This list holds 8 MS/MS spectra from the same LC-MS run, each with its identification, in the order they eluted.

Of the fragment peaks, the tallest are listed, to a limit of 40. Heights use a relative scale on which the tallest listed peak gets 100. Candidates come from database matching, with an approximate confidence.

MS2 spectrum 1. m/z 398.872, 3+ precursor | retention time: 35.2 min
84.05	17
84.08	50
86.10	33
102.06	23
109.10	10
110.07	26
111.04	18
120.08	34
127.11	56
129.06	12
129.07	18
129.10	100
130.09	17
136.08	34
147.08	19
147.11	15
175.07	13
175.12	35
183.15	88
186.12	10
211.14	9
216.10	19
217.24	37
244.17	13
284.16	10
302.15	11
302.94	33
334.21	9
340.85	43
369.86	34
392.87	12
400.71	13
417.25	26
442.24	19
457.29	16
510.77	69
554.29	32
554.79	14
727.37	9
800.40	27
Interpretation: SSHRYFLER (0.99)
Measured neutral mass: 1193.594 Da
Order not fixed by the main ion series: Y5-F6, L7-E8
Ions assigned:
mz,ion
84.05,Imm-E-18
86.10,Imm-L/I
102.06,Imm-E
110.07,Imm-H
120.08,Imm-F
136.08,Imm-Y
147.08,a2
175.07,b2
175.12,y1
340.85,y7^3
369.86,y8^3
392.87,precursor-18^3
417.25,y3
442.24,y6^2
510.77,y7^2
554.29,y8^2
727.37,y5

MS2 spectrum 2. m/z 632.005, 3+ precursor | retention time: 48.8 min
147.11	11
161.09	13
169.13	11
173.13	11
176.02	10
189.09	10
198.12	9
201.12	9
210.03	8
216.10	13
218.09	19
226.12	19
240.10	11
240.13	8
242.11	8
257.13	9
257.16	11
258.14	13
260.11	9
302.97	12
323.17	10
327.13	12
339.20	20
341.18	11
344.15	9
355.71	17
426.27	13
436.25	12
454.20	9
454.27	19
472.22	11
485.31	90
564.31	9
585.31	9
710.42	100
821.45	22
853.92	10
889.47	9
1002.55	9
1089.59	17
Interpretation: LSGPVMQQSQQPQPLQK (0.90)
Measured neutral mass: 1892.993 Da
Order not fixed by the main ion series: L1-S2, P4-V5, Q7-Q11, P12-Q13, P14-Q16
Ions assigned:
mz,ion
147.11,y1
173.13,a2
198.12,internal QP-28
201.12,b2
216.10,internal QS
226.12,internal QP
240.13,b3-18
242.11,internal SGP
257.13,internal QQ
257.16,y2-18
258.14,b3
260.11,internal MQ
323.17,internal PQP
339.20,internal QPL
341.18,internal SGPV
344.15,internal QQS
355.71,y6^2
426.27,a5
436.25,b5-18
454.27,b5
472.22,internal QQSQ
485.31,y4
585.31,b6
710.42,y6
821.45,y7-17

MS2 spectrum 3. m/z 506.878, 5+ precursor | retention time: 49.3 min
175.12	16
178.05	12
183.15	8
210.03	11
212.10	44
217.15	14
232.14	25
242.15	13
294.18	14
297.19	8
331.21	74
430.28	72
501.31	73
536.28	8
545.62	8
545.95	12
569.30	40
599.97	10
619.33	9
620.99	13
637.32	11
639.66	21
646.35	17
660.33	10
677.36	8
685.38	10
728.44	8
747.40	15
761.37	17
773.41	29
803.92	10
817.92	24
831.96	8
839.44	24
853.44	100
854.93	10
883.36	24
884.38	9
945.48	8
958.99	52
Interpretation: SAGHGRDSDKRPSLGLAPGGLAVVGR (0.90)
Measured neutral mass: 2529.354 Da
Order not fixed by the main ion series: S1-D9, K10-G15
Ions assigned:
mz,ion
175.12,y1
212.10,internal PGG
232.14,y2
242.15,internal GLA
331.21,y3
430.28,y4
501.31,y5
545.62,b16^3
545.95,b16^3 isotope
569.30,b17^3
639.66,b20^3
677.36,b21^3
728.44,y8
761.37,b15^2
817.92,b16^2
853.44,b17^2
883.36,b9
958.99,b20^2

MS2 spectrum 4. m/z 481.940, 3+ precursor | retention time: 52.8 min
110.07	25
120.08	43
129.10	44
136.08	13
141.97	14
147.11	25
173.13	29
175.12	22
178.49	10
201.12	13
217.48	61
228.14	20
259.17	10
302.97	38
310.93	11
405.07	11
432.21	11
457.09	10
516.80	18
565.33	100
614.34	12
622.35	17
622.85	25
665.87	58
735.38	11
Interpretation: ISNPSAFSIVPRR (0.90)
Measured neutral mass: 1442.798 Da
Order not fixed by the main ion series: I1-S2, S5-R12
Ions assigned:
mz,ion
120.08,Imm-F
173.13,a2
175.12,y1
201.12,b2
516.80,y9^2
565.33,y10^2
622.35,y11^2
622.85,y11^2 isotope

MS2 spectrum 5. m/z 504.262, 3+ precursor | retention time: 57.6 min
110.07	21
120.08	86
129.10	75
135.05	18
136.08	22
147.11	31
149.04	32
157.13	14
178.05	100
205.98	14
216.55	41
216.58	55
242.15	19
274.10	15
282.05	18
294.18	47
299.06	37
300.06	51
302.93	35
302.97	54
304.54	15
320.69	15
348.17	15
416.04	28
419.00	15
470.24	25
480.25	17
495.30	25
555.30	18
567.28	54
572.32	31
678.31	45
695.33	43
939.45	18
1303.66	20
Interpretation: AKLQMPFQSGEFK (0.99)
Measured neutral mass: 1509.764 Da
Order not fixed by the main ion series: A1-M5, P6-F7, G10-E11
Ions assigned:
mz,ion
120.08,Imm-F
129.10,y1-18
147.11,y1
274.10,internal SGE
294.18,y2
348.17,y6^2
470.24,y8^2
480.25,y4
555.30,b5-17
567.28,y5
572.32,b5
678.31,y6-17
695.33,y6
939.45,y8

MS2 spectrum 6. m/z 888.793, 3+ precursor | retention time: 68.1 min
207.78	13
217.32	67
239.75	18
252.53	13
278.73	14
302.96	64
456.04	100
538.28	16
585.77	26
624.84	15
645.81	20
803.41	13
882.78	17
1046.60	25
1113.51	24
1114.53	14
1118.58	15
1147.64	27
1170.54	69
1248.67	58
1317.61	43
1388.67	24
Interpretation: IVDRIDNDGDGFVTTEELKTWIK (0.90)
Measured neutral mass: 2663.357 Da
Order not fixed by the main ion series: I1-D10, E16-K23
Ions assigned:
mz,ion
585.77,b11^2
624.84,y10^2
882.78,precursor-18^3
1046.60,y8
1113.51,b10
1147.64,y9
1170.54,b11
1248.67,y10
1317.61,b12

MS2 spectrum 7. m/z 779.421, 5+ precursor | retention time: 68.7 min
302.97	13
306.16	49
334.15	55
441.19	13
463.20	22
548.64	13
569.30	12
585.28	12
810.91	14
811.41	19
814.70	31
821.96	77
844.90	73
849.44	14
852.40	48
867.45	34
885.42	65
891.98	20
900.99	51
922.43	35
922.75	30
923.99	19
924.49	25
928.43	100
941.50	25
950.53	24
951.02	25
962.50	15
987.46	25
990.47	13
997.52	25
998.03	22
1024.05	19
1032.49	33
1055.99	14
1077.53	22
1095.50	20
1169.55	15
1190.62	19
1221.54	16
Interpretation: AMHTPKPSVGEEKDIIIFVGTPVQKLDLTENLTGSK (0.90)
Measured neutral mass: 3892.069 Da
Order not fixed by the main ion series: A1-T4, P5-I15, G20-T21, P22-K25, T29-K36
Ions assigned:
mz,ion
441.19,b4
810.91,b15^2
811.41,b15^2 isotope
821.96,y15^2
849.44,y8
867.45,b16^2
891.98,y17-18^2
900.99,y17^2
923.99,b17^2
924.49,b17^2 isotope
941.50,y18-18^2
950.53,y18^2
962.50,y9
997.52,b18^2
1024.05,y19^2
1077.53,y10
1190.62,y11

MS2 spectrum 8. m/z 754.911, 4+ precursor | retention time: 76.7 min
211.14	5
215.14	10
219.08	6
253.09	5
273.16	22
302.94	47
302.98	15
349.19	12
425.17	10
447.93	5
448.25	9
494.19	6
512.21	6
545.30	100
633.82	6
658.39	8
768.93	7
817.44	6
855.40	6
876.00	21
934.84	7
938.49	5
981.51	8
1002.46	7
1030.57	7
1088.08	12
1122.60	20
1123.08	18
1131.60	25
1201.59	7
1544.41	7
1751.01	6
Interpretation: TLFGFLGKIDELRLFPPDDSPLPVSSR (0.90)
Measured neutral mass: 3015.615 Da
Order not fixed by the main ion series: T1-L2, F3-F15, P16-D18, S25-R27
Ions assigned:
mz,ion
211.14,internal PL
215.14,b2
273.16,y5^2
349.19,y3
425.17,internal PPDD
448.25,y4
545.30,y5
633.82,y12^2
658.39,y6
876.00,b15^2
934.84,y25^3
1030.57,b18^2
1088.08,b19^2
1122.60,b20-18^2
1123.08,b20-17^2
1131.60,b20^2
1751.01,b15

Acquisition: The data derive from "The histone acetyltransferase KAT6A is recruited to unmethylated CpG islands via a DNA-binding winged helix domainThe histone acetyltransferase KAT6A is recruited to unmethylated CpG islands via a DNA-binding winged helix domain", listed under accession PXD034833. Organism: Homo sapiens. Experimental condition: strain: HEK293; material: cells; extract: FLAG immunoprecipitation. Enzyme used for proteolysis: trypsin. Mass spectrometer Q Exactive HF, fragmentation HCD.